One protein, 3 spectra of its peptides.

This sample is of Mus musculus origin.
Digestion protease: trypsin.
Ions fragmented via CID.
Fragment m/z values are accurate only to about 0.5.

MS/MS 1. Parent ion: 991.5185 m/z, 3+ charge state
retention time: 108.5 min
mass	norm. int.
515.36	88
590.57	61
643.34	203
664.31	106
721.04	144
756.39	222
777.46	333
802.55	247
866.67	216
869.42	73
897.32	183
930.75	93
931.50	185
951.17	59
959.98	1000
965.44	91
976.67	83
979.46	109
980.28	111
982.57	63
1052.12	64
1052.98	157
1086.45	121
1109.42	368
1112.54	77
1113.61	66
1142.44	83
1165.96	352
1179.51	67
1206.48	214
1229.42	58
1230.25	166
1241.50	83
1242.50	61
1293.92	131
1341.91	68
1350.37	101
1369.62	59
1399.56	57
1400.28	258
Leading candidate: (tmt)-VQHDLNSGVFNYQENEIIQQIVR, 99%
What each peak is: 1109.42 = b17++, 1165.96 = b18++, 802.55 = b12++, 756.39 = y6, 866.67 = b13++, 643.34 = y5, 897.32 = y14++, 1052.98 = b16++, 721.04 = b11++, 1293.92 = b20++, 979.46 = b15-NH3++ or b15-H2O++, 664.31 = b10++, 1350.37 = b21++, 930.75 = b14++, 515.36 = y4, 1241.50 = y10, 1112.54 = y9, 869.42 = y7, 1179.51 = b9, 1113.61 = y9 M+1, 1242.50 = y10 M+1, 590.57 = b9++, 1369.62 = y11, 1229.42 = b19++, 1399.56 = b22++

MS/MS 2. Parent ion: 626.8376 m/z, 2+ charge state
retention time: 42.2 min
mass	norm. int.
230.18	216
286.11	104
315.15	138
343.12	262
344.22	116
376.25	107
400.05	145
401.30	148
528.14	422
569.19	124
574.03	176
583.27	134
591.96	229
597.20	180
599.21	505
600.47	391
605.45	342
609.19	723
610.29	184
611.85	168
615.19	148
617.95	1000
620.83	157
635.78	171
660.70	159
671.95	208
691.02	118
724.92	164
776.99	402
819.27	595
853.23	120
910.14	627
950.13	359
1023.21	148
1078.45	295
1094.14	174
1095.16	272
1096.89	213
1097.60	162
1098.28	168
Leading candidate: (tmt)-LGQSGFMQR, 99%
What each peak is: 617.95 = parent-H2O++, 910.14 = y8, 819.27 = b6, 528.14 = b3, 950.13 = b7, 1078.45 = b8, 343.12 = b1, 597.20 = b4-H2O, 724.92 = y6, 615.19 = b4, 400.05 = b2, 315.15 = a1, 853.23 = y7

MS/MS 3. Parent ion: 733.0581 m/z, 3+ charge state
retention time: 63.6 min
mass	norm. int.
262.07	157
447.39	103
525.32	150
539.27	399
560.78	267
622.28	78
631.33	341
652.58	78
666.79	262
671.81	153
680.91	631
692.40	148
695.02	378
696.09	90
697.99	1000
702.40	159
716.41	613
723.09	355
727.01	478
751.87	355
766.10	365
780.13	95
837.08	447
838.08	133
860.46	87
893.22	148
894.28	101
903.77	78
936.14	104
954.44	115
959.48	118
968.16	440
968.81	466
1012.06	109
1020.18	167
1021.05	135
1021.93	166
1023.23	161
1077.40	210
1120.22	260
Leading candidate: (tmt)-LRPLPSPSPSVAAGC(cam)SESR, 99%
What each peak is: 680.91 = b11++, 716.41 = b12++, 727.01 = parent-H2O+++, 968.81 = b17++, 837.08 = y8, 539.27 = b8++, 695.02 = y6, 766.10 = y7, 751.87 = b13++, 631.33 = b10++, 560.78 = y11++, 1120.22 = y11, 1077.40 = b8, 1023.23 = y10, 671.81 = b11-H2O++, 893.22 = b6, 838.08 = y8 M+1, 959.48 = b17-H2O++, 1012.06 = b18++, 936.14 = y9, 447.39 = b6++, 894.28 = b6 M+1, 780.13 = b14++, 860.46 = b15++, 652.58 = y13++, 622.28 = b10-H2O++, 903.77 = b16++

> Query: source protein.
Potassium/sodium hyperpolarization-activated cyclic nucleotide-gated channel 4 (Hcn4, O70507).

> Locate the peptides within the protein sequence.
LRPLPSPSPSVAAGCSESR (50-68), LGQSGFMQR (208-216), VQHDLNSGVFNYQENEIIQQIVR (725-747).

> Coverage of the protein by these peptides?
51 of 1201 amino acid residues (4%).